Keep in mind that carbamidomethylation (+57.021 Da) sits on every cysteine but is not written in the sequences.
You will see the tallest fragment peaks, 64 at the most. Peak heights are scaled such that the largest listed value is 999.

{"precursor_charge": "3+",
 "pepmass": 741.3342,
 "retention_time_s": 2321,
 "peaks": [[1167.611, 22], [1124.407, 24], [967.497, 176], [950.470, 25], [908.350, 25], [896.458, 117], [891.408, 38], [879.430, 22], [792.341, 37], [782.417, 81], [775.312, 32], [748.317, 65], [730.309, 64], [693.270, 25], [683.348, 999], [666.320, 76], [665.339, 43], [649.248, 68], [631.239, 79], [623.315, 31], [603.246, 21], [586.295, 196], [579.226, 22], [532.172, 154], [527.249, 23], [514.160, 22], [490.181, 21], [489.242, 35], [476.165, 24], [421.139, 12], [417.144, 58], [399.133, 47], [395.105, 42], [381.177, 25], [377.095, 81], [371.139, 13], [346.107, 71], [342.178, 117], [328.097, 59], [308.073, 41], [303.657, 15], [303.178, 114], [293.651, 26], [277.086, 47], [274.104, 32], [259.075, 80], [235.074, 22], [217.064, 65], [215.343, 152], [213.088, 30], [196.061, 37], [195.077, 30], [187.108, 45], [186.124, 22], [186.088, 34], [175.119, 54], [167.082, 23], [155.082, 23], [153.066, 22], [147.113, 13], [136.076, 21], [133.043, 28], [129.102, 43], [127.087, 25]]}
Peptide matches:
  EM[Oxidation]SADVVCM[Oxidation]SLANVPPGEQR 0.99
Molecular formula: C89H148N26O34S3
Calculated mass: 2220.9813 Da
Cleavages seen: 13 of 19
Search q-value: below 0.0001
Measured neutral mass: 2220.981 Da
Order not shown by the fragments: E1-M2, S3-V6, S10-L11, G17-E18
Peaks accounted for: 175.119 (y1), 303.178 (y2), 489.242 (y4), 586.295 (y5), 293.651 (y5²⁺), 683.348 (y6), 342.178 (y6²⁺), 782.417 (y7), 896.458 (y8), 967.497 (y9), 1167.611 (y11), 277.086 (b2), 649.248 (b6), 748.317 (b7), 908.350 (b8), 665.339 (y6-H2O), 666.320 (y6-NH3), 879.430 (y8-NH3), 950.470 (y9-NH3), 213.088 (b2-CH4SO), 259.075 (b2-H2O), 346.107 (b3-H2O), 417.144 (b4-H2O), 532.172 (b5-H2O), 631.239 (b6-H2O), 730.309 (b7-H2O), 1124.407 (b10-H2O), 127.087 (int. PG-CO), 155.082 (int. PG), 186.088 (int. AN), 217.064 (int. M[Oxidation]S-H2O), 235.074 (int. M[Oxidation]S), 274.104 (int. SAD), 308.073 (int. CM[Oxidation]), 377.095 (int. CM[Oxidation]S-H2O), 381.177 (int. PPGE), 395.105 (int. CM[Oxidation]S), 421.139 (int. M[Oxidation]SAD), 133.043 (C(cam) immonium)

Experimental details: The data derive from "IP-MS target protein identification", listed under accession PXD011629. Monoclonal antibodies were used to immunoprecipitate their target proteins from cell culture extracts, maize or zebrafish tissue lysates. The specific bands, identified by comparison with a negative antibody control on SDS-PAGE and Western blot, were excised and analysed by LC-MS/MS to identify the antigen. Conditions of this sample: material: SDS-PAGE gel band of immunoprecipitate; treatment: immunoprecipitation with monoclonal antibody; extract: antibody pull-down, in-gel digest. Proteolytic enzyme: trypsin. Tandem mass spectra were obtained by HCD.